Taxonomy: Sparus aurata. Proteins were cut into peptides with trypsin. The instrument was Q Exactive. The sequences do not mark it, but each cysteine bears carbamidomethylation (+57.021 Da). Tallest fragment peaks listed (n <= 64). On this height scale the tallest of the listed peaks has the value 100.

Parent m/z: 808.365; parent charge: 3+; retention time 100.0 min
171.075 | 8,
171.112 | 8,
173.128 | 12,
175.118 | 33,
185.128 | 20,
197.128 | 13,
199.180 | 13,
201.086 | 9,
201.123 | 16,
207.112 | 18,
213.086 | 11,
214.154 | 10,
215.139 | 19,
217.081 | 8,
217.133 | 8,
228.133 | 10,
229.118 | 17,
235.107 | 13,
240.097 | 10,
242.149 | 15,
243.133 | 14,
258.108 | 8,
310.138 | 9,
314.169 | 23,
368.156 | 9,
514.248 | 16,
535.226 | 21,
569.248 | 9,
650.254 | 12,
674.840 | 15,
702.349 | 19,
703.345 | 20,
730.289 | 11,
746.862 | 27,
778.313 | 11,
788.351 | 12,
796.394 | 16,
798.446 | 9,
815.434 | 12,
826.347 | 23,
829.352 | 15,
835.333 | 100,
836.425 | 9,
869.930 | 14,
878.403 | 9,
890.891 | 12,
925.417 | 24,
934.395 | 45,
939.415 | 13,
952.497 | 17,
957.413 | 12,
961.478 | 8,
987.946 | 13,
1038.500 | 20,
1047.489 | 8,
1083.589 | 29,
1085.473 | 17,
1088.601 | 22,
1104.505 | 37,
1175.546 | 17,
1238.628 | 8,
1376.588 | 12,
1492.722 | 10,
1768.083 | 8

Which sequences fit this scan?
GPTDETEVQQYAGLVGQDCAER 0.99

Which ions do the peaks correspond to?
y1 at 175.118; a3 at 228.133; internal AGL at 242.149; y4 at 535.226; y5 at 650.254; b7 at 730.289; y6 at 778.313; b8 at 829.352; y7 at 835.333; y8 at 934.395; b9-H2O at 939.415; b9 at 957.413; y9 at 1047.489; b10 at 1085.473; y10 at 1104.505; y11 at 1175.546; b13 at 1376.588

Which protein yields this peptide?
Arginyl-tRNA--protein transferase 1 (ATE1, A0A671WXU5), residues 519 to 540.

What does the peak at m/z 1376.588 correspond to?
Peak at m/z 1376.588, assigned b13: the first 13 residues (GPTDETEVQQYAG), charge 1+.

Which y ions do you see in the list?
y1, y4, y5, y6, y7, y8, y9, y10 and y11.